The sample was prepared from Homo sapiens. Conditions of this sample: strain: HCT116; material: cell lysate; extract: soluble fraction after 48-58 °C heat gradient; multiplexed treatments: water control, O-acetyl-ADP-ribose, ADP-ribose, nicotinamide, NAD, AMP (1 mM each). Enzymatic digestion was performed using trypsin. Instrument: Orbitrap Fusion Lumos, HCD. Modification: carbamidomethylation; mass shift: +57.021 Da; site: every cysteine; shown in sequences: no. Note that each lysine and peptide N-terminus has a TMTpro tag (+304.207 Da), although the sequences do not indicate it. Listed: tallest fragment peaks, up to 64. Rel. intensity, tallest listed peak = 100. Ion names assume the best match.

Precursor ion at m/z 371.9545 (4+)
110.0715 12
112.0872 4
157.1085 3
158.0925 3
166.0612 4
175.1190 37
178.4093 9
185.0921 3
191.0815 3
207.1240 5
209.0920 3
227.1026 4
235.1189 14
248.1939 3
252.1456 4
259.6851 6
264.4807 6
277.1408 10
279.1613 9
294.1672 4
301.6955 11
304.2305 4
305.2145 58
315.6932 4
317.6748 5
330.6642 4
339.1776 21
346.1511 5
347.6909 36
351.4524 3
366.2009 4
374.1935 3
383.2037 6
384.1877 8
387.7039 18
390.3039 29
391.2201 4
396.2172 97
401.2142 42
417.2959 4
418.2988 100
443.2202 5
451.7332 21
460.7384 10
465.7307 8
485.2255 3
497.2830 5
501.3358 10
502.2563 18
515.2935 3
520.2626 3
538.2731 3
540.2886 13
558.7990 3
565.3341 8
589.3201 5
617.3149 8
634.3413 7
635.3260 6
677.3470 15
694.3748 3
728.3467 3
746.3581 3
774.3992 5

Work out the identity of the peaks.
110.0715 = imm H, 112.0872 = imm R-NH3, 157.1085 = y1-H2O, 158.0925 = y1-NH3, 175.1190 = y1, 207.1240 = int. PH-CO, 209.0920 = int. EP-H2O, 227.1026 = int. EP, 235.1189 = int. PH, 264.4807 = y6^3, 279.1613 = y4^2, 294.1672 = int. HR, 305.2145 = tag ion, 339.1776 = y5-NH3^2, 347.6909 = y5^2, 383.2037 = y3-H2O, 384.1877 = y3-NH3, 387.7039 = y6-NH3^2, 390.3039 = a1, 391.2201 = int. PHR, 396.2172 = y6^2, 401.2142 = y3, 418.2988 = b1, 451.7332 = y7-H2O^2, 460.7384 = y7^2, 501.3358 = b2-CH4SO, 520.2626 = int. EPHR, 540.2886 = y4-NH3, 565.3341 = b2, 617.3149 = int. PHRPE, 677.3470 = y5-NH3, 694.3748 = b3, 774.3992 = y6-NH3

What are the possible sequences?
1. LM[Oxidation]EPHRPER	99%